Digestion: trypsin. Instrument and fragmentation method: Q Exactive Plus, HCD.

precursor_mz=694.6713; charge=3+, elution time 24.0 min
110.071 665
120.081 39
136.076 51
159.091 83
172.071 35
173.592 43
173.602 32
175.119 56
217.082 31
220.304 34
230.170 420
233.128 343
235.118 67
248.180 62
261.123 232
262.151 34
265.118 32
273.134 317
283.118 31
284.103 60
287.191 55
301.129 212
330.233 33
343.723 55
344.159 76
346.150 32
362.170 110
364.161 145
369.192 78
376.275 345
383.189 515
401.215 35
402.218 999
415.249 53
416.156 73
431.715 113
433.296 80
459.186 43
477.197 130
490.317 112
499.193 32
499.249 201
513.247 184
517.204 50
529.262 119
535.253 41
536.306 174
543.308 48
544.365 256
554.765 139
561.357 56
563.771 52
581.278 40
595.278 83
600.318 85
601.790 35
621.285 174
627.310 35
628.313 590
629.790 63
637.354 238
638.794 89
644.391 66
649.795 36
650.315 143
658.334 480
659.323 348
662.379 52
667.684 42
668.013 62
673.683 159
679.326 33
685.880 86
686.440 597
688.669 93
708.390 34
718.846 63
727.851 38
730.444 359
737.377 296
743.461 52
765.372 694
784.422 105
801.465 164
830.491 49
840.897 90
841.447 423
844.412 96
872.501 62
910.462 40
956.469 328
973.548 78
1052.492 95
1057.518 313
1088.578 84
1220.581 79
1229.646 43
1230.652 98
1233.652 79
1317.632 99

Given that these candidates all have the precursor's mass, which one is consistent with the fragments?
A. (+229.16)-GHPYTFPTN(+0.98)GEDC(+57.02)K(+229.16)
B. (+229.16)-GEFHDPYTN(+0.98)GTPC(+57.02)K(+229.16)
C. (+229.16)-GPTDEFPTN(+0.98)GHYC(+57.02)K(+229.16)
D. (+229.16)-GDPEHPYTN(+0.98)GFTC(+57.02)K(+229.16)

Choose D, (+229.16)-GDPEHPYTN(+0.98)GFTC(+57.02)K(+229.16).

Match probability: 0.99
Fragment ions: 376.275 = y1; 536.306 = y2; 637.354 = y3; 784.422 = y4; 841.447 = y5; 956.469 = y6; 1057.518 = y7; 529.262 = y7^2+; 1220.581 = y8; 1317.632 = y9; 659.323 = y9^2+; 727.851 = y10^2+; 840.897 = y12^2+; 287.191 = b1; 402.218 = b2; 628.313 = b4; 765.372 = b5; 383.189 = b5^2+; 431.715 = b6^2+; 513.247 = b7^2+; 563.771 = b8^2+; 621.285 = b9^2+; 649.795 = b10^2+; 601.790 = y8-H2O^2+; 650.315 = y9-H2O^2+; 718.846 = y10-H2O^2+; 844.412 = b6-H2O; 554.765 = b8-H2O^2+; 600.318 = a4; 737.377 = a5; 688.669 = prec-H2O^3+; 217.082 = internal-TN(+0.98); 233.128 = internal-PY-CO; 235.118 = internal-HP; 261.123 = internal-PY; 265.118 = internal-YT; 344.159 = internal-PYT-H2O; 346.150 = internal-PEH-H2O; 362.170 = internal-PYT; 364.161 = internal-PEH; 477.197 = internal-PYTN(+0.98); 110.071 = imm(H); 120.081 = imm(F); 136.076 = imm(Y); 230.170 = tag ion